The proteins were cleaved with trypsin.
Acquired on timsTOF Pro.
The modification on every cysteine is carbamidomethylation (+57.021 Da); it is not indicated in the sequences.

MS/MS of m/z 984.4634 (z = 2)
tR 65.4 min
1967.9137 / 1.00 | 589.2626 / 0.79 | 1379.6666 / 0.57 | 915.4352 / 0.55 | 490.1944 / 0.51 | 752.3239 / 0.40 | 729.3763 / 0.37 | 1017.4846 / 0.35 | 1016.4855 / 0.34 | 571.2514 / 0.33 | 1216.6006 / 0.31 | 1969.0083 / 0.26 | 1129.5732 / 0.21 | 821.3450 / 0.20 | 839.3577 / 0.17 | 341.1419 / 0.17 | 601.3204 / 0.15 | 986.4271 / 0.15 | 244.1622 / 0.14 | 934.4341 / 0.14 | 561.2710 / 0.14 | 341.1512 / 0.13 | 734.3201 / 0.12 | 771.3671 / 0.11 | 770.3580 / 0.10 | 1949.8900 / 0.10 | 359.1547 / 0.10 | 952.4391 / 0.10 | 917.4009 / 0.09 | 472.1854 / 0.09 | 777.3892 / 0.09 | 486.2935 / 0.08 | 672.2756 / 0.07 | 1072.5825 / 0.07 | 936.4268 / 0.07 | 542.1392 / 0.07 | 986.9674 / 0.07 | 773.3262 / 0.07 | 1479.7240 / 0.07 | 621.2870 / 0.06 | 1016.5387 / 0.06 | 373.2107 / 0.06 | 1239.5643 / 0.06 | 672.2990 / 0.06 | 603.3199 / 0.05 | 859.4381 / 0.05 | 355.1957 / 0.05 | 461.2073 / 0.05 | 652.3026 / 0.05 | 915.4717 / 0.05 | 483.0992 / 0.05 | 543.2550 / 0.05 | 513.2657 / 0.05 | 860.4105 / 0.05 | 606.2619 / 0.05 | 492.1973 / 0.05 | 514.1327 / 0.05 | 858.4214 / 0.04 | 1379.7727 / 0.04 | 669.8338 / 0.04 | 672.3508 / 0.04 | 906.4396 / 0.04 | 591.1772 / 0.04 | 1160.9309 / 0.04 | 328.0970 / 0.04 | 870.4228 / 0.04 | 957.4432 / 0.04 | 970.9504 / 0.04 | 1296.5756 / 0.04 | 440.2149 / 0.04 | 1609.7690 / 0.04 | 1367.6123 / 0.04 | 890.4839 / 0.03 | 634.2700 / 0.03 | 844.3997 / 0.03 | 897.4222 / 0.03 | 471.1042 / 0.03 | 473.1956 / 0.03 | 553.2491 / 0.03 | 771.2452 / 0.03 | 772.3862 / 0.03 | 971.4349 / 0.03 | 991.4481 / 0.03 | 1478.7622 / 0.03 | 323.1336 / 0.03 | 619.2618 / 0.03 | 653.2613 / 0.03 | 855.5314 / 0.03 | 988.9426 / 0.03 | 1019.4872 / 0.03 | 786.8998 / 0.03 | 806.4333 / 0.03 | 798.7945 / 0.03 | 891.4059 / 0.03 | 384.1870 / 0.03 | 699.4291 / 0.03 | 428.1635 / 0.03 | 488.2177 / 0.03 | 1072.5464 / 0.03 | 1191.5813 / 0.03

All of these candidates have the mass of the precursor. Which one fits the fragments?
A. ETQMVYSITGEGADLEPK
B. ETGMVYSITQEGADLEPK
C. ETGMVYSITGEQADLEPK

A = ETQMVYSITGEGADLEPK. How many b and y ions match? 22 for A, 10 for B and 7 for C.

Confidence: 99%
Ion assignments: 1967.9137 is precursor, 589.2626 is b5, 1379.6666 is y13, 915.4352 is y9, 490.1944 is b4, 752.3239 is b6, 729.3763 is y7, 1017.4846 is y10 isotope, 1016.4855 is y10, 571.2514 is b5-H2O, 1216.6006 is y12, 1129.5732 is y11, 821.3450 is b7-H2O, 839.3577 is b7, 341.1419 is b3-H2O, 601.3204 is y5, 244.1622 is y2, 934.4341 is b8-H2O, 561.2710 is a5, 734.3201 is b6-H2O, 359.1547 is b3, 952.4391 is b8, 472.1854 is b4-H2O, 486.2935 is y4, 373.2107 is y3, 1239.5643 is b11, 355.1957 is y3-H2O, 860.4105 is y16-H2O++, 858.4214 is y8, 672.3508 is y6, 1296.5756 is b12, 1609.7690 is y15, 1367.6123 is b13, 897.4222 is y9-H2O